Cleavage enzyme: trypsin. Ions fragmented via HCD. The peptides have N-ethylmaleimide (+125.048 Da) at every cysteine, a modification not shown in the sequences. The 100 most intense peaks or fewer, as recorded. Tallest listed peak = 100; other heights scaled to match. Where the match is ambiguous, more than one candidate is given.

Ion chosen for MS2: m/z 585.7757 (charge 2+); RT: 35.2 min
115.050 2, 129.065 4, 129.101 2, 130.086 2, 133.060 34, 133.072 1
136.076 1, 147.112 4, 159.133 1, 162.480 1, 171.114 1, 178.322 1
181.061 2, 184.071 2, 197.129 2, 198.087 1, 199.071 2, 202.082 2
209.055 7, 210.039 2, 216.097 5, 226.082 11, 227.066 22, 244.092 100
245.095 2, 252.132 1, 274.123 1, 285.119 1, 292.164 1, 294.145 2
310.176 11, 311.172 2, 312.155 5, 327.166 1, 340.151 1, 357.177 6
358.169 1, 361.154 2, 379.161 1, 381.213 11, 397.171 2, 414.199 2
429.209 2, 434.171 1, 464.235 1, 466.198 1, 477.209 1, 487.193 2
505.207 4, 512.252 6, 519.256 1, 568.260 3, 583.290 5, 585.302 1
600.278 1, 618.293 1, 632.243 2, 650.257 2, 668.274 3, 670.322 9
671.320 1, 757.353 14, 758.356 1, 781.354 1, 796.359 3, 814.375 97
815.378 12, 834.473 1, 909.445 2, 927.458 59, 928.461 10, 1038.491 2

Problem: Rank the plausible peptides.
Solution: DQIGSSAMAYK
Assignment confidence: confident
Competing matches: n/a

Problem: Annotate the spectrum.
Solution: y1-H2O at 129.101, y1-NH3 at 130.086, imm. Y at 136.076, y1 at 147.112, internal IG at 171.114, a2 at 216.097, b2-H2O at 226.082, b2-NH3 at 227.066, b2 at 244.092, b2+i at 245.095, internal AMA at 274.123, y2-H2O at 292.164, y2 at 310.176, b3-NH3 at 340.151, b3 at 357.177, internal SAMA at 361.154, y3 at 381.213, b4-NH3 at 397.171, b4 at 414.199, y9²⁺ at 464.235, y4 at 512.252, y10-H2O²⁺ at 519.256, y5 at 583.290, y6 at 670.322, y6+i at 671.320, y7 at 757.353, y7+i at 758.356, y8-H2O at 796.359, y8 at 814.375, y8+i at 815.378, y9-H2O at 909.445, y9 at 927.458, y9+i at 928.461, y10-NH3 at 1038.491